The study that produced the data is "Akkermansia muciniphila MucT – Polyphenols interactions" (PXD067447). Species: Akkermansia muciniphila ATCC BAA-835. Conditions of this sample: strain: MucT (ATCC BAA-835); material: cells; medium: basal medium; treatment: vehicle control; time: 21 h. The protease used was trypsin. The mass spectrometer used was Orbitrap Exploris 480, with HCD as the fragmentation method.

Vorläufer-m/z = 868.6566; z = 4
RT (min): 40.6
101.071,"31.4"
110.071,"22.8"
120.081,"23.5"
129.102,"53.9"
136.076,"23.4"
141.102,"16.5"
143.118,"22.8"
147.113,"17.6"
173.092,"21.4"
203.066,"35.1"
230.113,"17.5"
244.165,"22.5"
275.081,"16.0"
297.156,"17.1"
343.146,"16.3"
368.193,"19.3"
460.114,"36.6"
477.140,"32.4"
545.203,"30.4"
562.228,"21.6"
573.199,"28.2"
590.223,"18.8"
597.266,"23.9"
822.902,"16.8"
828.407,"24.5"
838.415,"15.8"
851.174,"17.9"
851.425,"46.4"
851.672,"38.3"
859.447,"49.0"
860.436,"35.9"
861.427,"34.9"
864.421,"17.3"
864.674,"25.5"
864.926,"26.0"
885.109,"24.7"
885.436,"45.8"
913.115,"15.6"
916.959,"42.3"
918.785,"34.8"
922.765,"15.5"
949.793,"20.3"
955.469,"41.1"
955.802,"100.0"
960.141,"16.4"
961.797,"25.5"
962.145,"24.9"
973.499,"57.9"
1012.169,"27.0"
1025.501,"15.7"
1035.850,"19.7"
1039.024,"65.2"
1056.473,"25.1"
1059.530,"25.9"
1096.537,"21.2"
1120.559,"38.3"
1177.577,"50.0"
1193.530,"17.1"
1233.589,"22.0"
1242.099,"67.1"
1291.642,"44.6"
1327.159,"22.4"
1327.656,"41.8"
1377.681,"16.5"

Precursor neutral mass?
The calculation (m/z − 1.00728) × 4 returns 3470.597 Da.

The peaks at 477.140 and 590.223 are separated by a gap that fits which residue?
They sit 113.083 apart, and that matches leucine or isoleucine (L/I) (residue mass 113.084).

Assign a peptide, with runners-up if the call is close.
SDCNGLQTAVENYMLDNGRVPVAWSSREMTK - near certain, 99%

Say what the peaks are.
101.07 is imm. Q | 129.10 is y1-H2O | 136.08 is imm. Y | 147.11 is y1 | 173.09 is int. TA | 203.07 is b2 | 230.11 is int. QT | 275.08 is int. CNG | 460.11 is b5-NH3 | 477.14 is b5 | 562.23 is a6 | 573.20 is b6-NH3 | 590.22 is b6 | 828.41 is y21^3+ | 838.42 is y7 | 859.45 is y15^2+ | 861.43 is y22^3+ | 885.11 is y23^3+ | 885.44 is y23^3+ iso1 | 916.96 is y16^2+ | 918.79 is y24^3+ | 973.50 is y17^2+ | 1039.02 is y18^2+ | 1120.56 is y19^2+ | 1177.58 is y20^2+ | 1233.59 is y21-NH3^2+ | 1242.10 is y21^2+ | 1291.64 is y11 | 1327.16 is y23^2+ | 1327.66 is y23^2+ iso1 | 1377.68 is y24^2+